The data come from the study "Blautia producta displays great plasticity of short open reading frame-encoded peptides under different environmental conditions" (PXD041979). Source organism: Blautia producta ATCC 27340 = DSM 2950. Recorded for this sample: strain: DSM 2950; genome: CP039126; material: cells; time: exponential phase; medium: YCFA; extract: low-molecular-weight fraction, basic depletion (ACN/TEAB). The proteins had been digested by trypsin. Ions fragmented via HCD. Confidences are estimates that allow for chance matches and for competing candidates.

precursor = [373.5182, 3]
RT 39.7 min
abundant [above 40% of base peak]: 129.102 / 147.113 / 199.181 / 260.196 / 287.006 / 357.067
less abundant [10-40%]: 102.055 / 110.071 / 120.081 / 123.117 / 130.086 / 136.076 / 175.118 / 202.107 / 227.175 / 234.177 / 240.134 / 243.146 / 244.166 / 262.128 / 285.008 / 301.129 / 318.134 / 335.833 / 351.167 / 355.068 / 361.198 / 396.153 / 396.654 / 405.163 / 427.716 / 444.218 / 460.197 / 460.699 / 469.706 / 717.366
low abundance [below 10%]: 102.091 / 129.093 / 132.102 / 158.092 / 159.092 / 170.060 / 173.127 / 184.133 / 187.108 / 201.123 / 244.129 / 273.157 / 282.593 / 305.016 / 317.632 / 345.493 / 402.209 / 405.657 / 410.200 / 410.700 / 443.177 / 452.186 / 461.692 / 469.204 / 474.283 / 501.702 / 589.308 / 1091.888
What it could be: {"TYHQDLWR": "90%"}
PTMs: none; Elemental formula: C51H71N15O14; Precursor error: +2.0 ppm; Protein: Penicillin-binding protein 1A (GXM18_24470, A0ABX6JDV4); Protein positions: 716-723; Organism: Blautia producta; Residues whose order the peaks leave open: T1-Y2
Annotated peaks: imm H at 110.071 | imm Y at 136.076 | y1-NH3 at 158.092 | imm W at 159.092 | y1 at 175.118 | y2 at 361.198 | y6++ at 427.716 | y3 at 474.283 | y4 at 589.308 | y5 at 717.366